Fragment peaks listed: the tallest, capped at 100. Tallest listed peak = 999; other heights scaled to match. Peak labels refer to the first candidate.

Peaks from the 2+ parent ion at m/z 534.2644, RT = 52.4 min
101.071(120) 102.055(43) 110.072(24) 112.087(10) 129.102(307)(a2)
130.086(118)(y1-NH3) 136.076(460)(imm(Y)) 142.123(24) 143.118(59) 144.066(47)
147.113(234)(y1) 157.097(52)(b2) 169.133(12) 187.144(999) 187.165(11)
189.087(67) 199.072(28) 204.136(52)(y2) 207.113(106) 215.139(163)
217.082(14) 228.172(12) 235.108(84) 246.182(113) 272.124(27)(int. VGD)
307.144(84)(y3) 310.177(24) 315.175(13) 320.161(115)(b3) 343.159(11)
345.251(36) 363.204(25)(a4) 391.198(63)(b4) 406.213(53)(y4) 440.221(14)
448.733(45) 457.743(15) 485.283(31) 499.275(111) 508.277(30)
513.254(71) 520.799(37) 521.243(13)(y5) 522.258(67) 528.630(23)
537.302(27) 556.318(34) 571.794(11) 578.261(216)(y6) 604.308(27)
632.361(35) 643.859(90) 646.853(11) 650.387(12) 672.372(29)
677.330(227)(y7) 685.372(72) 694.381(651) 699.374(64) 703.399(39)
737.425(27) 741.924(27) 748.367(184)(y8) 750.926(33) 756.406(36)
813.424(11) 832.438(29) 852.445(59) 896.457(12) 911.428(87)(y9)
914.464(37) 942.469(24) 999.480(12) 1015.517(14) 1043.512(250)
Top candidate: GVYAVGDVCGK
Probability: 0.99
Chemical formula: C46H74N12O15S
Monoisotopic mass: 1066.5117 Da
Mass error: +2.4 ppm
Matched intensity: 36%
Bonds covered: 9 of 10
Probable second peptide in the scan: DTDSINLYK [z=2] - b2 217.082, y2 310.177, y4 537.302, y5 650.387, y6 737.425, y7 852.445

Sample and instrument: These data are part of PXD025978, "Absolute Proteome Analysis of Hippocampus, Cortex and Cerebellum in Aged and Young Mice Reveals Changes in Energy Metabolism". The biological source of the sample is Mus musculus. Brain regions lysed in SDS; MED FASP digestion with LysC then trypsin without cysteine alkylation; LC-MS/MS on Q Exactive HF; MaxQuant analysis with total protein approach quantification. Recorded for this sample: strain: C57BL/10J; extract: SDS lysate, MED FASP LysC and trypsin digest. The proteins underwent trypsin digestion. Fragment spectra were generated by HCD and measured on Q Exactive HF.